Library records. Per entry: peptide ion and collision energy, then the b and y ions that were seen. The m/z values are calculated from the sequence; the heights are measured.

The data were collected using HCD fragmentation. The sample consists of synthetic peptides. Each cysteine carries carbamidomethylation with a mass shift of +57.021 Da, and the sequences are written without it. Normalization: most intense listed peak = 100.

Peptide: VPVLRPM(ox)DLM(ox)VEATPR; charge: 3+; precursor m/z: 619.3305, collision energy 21
[197.128,42] = b2
[296.197,11] = b3
[336.687,11] = y6++
[373.219,5] = y3
[410.205,16] = y7++
[444.257,21] = y4
[462.752,11] = b8++
[519.294,21] = b9++
[565.382,5] = b5
[573.299,37] = y5
[592.812,58] = b10++
[642.346,16] = b11++
[646.305,16] = y11++
[672.367,37] = y6
[706.867,11] = b12++
[724.355,21] = y12++
[780.897,53] = y13++
[819.403,16] = y7
[830.431,100] = y14++
[878.958,58] = y15++

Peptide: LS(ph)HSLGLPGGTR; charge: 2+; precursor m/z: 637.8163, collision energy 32
[175.119,6] = y1
[390.210,2] = y4
[487.262,85] = y5
[497.775,22] = y10++
[600.346,14] = y6
[657.368,81] = y7
[770.452,54] = y8
[857.484,100] = y9

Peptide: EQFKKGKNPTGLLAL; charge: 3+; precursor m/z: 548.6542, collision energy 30
[132.102,93] = y1
[203.139,72] = y2
[258.108,15] = b2
[316.223,2] = y3
[405.177,3] = b3
[579.817,3] = b10++
[608.328,8] = b11++
[661.367,4] = b5
[664.870,76] = b12++
[718.388,1] = b6
[721.412,100] = b13++
[756.930,66] = b14++
[960.526,3] = b8

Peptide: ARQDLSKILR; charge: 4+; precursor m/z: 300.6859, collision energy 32
[175.119,82] = y1
[228.146,27] = b2
[265.195,4] = y4++
[288.203,70] = y2
[308.711,11] = y5++
[356.204,7] = b3
[401.287,100] = y3
[471.231,27] = b4
[529.382,19] = y4
[616.414,27] = y5

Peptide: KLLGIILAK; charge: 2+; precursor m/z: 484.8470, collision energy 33
[147.113,29] = y1
[218.150,30] = y2
[242.186,13] = b2
[331.234,30] = y3
[412.292,3] = b4
[444.318,20] = y4
[525.376,14] = b5
[557.402,4] = y5
[614.424,46] = y6
[638.460,23] = b6
[727.508,100] = y7
[751.544,11] = b7
[822.581,7] = b8
[840.592,57] = y8

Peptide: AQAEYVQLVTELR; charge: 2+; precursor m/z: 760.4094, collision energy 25
[136.074,3] = immonium Y
[175.119,9] = y1
[200.103,87] = b2
[271.140,38] = b3
[288.203,16] = y2
[400.183,32] = b4
[417.246,14] = y3
[518.293,61] = y4
[560.822,3] = y9++
[563.246,23] = b5
[617.362,45] = y5
[625.343,2] = y10++
[660.862,6] = y11++
[662.314,26] = b6
[724.891,5] = y12++
[730.446,46] = y6
[790.373,9] = b7
[858.504,100] = y7
[903.457,16] = b8
[957.573,84] = y8
[1002.525,14] = b9
[1103.573,5] = b10
[1120.636,77] = y9
[1232.616,3] = b11
[1249.679,44] = y10
[1320.716,89] = y11

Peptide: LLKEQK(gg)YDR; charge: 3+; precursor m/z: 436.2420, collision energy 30
[175.119,17] = y1
[227.175,6] = b2
[290.146,8] = y2
[348.177,2] = y4++
[453.209,22] = y3
[484.313,2] = b4
[540.775,100] = y7++
[597.317,71] = y8++
[612.372,1] = b5
[695.347,8] = y4
[823.406,15] = y5
[952.448,37] = y6
[1080.543,1] = y7

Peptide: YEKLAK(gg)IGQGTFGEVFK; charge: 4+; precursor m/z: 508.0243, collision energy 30
[147.113,17] = y1
[197.128,2] = y3++
[293.113,20] = b2
[294.181,32] = y2
[363.695,15] = y6++
[393.250,20] = y3
[401.556,2] = b10+++
[414.219,5] = y7++
[421.208,5] = b3
[424.237,7] = b6++
[435.238,5] = b11+++
[480.779,3] = b7++
[499.268,5] = y13+++
[503.268,1] = b13+++
[522.292,12] = y4
[534.292,11] = b4
[573.319,5] = b9++
[579.314,100] = y5
[601.830,8] = b10++
[605.329,17] = b5
[652.354,5] = b11++
[726.382,73] = y6
[827.430,4] = y7
[847.467,9] = b6
[884.451,7] = y8
[960.551,5] = b7

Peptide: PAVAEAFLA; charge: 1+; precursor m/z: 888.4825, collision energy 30
[169.097,59] = b2
[268.166,94] = b3
[339.203,56] = b4
[468.245,62] = b5
[539.282,100] = b6
[686.351,66] = b7
[799.435,18] = b8

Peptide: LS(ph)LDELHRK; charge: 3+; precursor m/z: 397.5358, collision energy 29
[147.113,22] = y1
[220.640,11] = y3++
[277.182,25] = y4++
[281.090,8] = b2
[303.214,36] = y2
[341.703,37] = y5++
[399.217,86] = y6++
[440.273,100] = y3
[455.759,24] = y7++
[539.258,6] = y8++
[553.357,69] = y4
[682.399,66] = y5
[797.426,78] = y6

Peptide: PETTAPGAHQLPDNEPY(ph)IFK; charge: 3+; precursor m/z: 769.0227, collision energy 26
[147.113,4] = y1
[227.103,39] = b2
[294.181,6] = y2
[328.150,17] = b3
[429.198,4] = b4
[431.706,4] = b9++
[495.736,31] = b10++
[500.235,13] = b5
[552.278,39] = b11++
[601.760,17] = y9++
[658.318,11] = b13++
[747.348,20] = y5
[779.860,10] = b15++
[790.861,8] = y12++
[854.890,4] = y14++
[862.405,3] = b9
[903.417,100] = y15++
[938.935,23] = y16++
[989.459,24] = y17++
[990.433,14] = y7
[1039.983,93] = y18++
[1103.548,9] = b11
[1104.504,24] = y19++
[1202.513,55] = y9
[1315.597,8] = y10

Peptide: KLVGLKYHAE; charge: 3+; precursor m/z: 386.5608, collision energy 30
[148.060,100] = y1
[219.098,68] = y2
[242.186,8] = b2
[324.161,12] = y5++
[356.156,63] = y3
[398.276,38] = b4
[409.214,50] = y7++
[458.748,73] = y8++
[470.292,25] = b8++
[515.290,63] = y9++
[519.220,63] = y4
[647.315,60] = y5
[760.399,12] = y6
[817.420,95] = y7

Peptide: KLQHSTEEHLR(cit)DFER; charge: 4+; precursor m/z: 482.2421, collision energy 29
[175.119,16] = y1
[254.156,18] = b4++
[283.632,1] = y4++
[297.672,7] = b5++
[304.162,6] = y2
[348.195,1] = b6++
[364.181,4] = b9+++
[370.245,4] = b3
[401.875,2] = b10+++
[412.717,4] = b7++
[418.717,5] = y6++
[451.230,33] = y3
[477.238,4] = b8++
[487.246,5] = y7++
[492.579,1] = b12+++
[507.304,14] = b4
[519.574,7] = y12+++
[545.767,24] = b9++
[551.767,5] = y8++
[566.257,100] = y4
[599.955,14] = y14+++
[602.309,6] = b10++
[616.289,7] = y9++
[666.813,14] = y10++
[710.329,14] = y11++
[723.342,14] = y5
[738.365,2] = b12++
[778.858,6] = y12++
[836.426,5] = y6
[953.469,6] = b8

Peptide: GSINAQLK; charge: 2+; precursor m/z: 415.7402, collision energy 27
[145.061,6] = b2
[147.113,29] = y1
[230.150,1] = y4++
[258.145,4] = b3
[260.197,23] = y2
[343.713,7] = y6++
[388.255,6] = y3
[459.293,25] = y4
[573.336,100] = y5
[686.420,22] = y6